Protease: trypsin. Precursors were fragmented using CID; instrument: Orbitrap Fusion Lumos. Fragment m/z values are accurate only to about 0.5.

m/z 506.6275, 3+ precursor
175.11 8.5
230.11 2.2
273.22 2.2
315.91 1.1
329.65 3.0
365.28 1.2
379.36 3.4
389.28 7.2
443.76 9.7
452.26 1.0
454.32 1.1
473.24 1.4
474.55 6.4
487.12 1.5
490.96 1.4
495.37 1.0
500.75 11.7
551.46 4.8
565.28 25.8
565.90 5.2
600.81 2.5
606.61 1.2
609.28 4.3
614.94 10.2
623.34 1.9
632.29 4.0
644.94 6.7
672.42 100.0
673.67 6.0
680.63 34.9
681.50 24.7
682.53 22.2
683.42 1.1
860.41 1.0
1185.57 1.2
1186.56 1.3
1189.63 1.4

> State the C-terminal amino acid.
Arginine (R).

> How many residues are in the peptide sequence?
The peptide has 9 residues.

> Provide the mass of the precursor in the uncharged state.
M = (m/z − 1.00728) × 3 = 1516.861 Da.

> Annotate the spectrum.
175.11 y1
389.28 y3
632.29 y5
860.41 y7
609.28 y8^2
329.65 b2^2
379.36 b3^2
443.76 b4^2
565.28 b6^2
614.94 b7^2
672.42 b8^2

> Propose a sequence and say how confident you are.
{"(+229.16)-AK(+229.16)VENEVDR": "99%"}

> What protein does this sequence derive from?
Tetraspanin-3 (TSPAN3, O60637), residues 109 to 117.

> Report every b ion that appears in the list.
b2, b3, b4, b6, b7 and b8.